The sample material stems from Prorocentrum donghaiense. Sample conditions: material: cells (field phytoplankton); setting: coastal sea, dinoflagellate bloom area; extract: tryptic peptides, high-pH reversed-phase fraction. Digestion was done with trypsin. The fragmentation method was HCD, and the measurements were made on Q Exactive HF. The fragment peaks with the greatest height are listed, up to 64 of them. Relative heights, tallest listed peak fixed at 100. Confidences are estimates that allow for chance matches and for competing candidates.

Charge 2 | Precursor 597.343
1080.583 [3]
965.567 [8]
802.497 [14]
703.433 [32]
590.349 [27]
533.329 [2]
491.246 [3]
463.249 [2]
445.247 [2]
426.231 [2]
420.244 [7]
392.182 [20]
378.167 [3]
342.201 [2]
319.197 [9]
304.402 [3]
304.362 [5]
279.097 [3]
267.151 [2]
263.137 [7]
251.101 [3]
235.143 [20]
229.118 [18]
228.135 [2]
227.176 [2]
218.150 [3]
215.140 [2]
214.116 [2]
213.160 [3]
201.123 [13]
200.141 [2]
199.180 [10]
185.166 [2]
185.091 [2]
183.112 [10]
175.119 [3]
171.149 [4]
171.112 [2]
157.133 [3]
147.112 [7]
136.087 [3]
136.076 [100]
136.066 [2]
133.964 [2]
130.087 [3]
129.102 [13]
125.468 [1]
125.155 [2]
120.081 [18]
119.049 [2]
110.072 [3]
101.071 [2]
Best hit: LDYVLGLTTAK
Estimated confidence: almost certain
Alternative assignments: -
Calculated mass: 1192.6703 Da; Bonds covered: 10 of 10; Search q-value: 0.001
Ions assigned:
1080.583 [3] <y10>
965.567 [8] <y9>
802.497 [14] <y8>
703.433 [32] <y7>
590.349 [27] <y6>
533.329 [2] <y5>
491.246 [3] <b4>
463.249 [2] <n/a>
445.247 [2] <n/a>
426.231 [2] <n/a>
420.244 [7] <y4>
392.182 [20] <b3>
378.167 [3] <int(DYV)>
342.201 [2] <n/a>
319.197 [9] <y3>
304.402 [3] <n/a>
304.362 [5] <n/a>
279.097 [3] <int(DY)>
267.151 [2] <n/a>
263.137 [7] <int(YV)>
251.101 [3] <int(DY-CO)>
235.143 [20] <int(YV-CO)>
229.118 [18] <b2>
228.135 [2] <n/a>
227.176 [2] <n/a>
218.150 [3] <y2>
215.140 [2] <int(LT)>
214.116 [2] <n/a>
213.160 [3] <int(VL)>
201.123 [13] <a2>
200.141 [2] <y2-H2O>
199.180 [10] <n/a>
185.166 [2] <int(VL-CO)>
185.091 [2] <n/a>
183.112 [10] <n/a>
175.119 [3] <n/a>
171.149 [4] <n/a>
171.112 [2] <int(LG)>
157.133 [3] <n/a>
147.112 [7] <y1>
136.087 [3] <n/a>
136.076 [100] <immonium Y>
136.066 [2] <n/a>
133.964 [2] <n/a>
130.087 [3] <y1-NH3>
129.102 [13] <y1-H2O>
125.468 [1] <n/a>
125.155 [2] <n/a>
120.081 [18] <n/a>
119.049 [2] <n/a>
110.072 [3] <n/a>
101.071 [2] <n/a>